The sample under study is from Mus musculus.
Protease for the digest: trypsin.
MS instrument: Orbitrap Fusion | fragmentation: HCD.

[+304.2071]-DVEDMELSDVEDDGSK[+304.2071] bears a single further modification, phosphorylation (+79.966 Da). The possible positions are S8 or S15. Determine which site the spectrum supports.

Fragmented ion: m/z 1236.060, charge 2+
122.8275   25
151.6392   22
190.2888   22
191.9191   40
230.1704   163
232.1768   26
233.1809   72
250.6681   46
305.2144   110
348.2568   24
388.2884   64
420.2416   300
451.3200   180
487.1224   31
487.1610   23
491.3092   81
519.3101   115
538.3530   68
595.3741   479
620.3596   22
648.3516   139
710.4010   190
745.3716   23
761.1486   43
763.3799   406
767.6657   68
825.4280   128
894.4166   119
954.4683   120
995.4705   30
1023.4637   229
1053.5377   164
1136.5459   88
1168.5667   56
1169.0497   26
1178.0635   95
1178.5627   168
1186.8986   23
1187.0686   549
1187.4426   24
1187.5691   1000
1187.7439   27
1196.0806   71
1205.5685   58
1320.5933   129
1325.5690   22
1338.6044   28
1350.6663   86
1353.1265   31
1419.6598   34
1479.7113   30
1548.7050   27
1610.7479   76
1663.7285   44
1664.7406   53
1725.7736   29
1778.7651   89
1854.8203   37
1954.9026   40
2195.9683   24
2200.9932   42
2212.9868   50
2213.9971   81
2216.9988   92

When tested against y3 at 595.3741, y4 at 710.4010 and y7 at 1053.5377, the placement at S8 holds and the placement at S15 does not. Result: site S8, [+304.2071]-DVEDMELS[+79.9663]DVEDDGSK[+304.2071].

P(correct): 99%
Assignments:
305.2144,cleaved tag
420.2416,b1
451.3200,y1
519.3101,b2
538.3530,y2
595.3741,y3
620.3596,a3
648.3516,b3
710.4010,y4
745.3716,b4-H2O
763.3799,b4
825.4280,y5
894.4166,b5
954.4683,y6
995.4705,a6
1023.4637,b6
1053.5377,y7
1136.5459,b7
1168.5667,y8
1187.0686,prec-H3PO4 2+
1187.5691,prec-H3PO4 2+ iso1
1205.5685,b8-H3PO4
1320.5933,b9-H3PO4
1350.6663,y10-H3PO4
1419.6598,b10-H3PO4
1479.7113,y11-H3PO4
1548.7050,b11-H3PO4
1610.7479,y12-H3PO4
1663.7285,b12-H3PO4
1664.7406,b12-H3PO4 iso1
1725.7736,y13-H3PO4
1778.7651,b13-H3PO4
1854.8203,y14-H3PO4